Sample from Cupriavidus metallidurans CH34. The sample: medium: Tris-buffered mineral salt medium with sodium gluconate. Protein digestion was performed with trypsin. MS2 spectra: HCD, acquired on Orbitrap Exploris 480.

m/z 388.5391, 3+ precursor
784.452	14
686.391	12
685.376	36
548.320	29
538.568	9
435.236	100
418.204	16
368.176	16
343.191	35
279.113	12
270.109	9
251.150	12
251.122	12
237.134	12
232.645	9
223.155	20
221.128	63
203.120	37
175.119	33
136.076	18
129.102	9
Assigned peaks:
136.076 Imm-Y
175.119 y1
221.128 a2
223.155 HI-CO internal
237.134 VH internal
251.150 HI internal
343.191 y5 2+
368.176 MVH internal
418.204 y3-NH3
435.236 y3
548.320 y4
685.376 y5
784.452 y6
Candidate sequences:
1. TFMVHIPYR (99%)
Modifications: none
Theoretical neutral mass: 1162.5957 Da
Error: -0.2 ppm
Matched intensity: 79%
Bond coverage: 5 of 8
Observed mass: 1162.595 Da
Residues whose order the peaks leave open: T1-M3, P7-Y8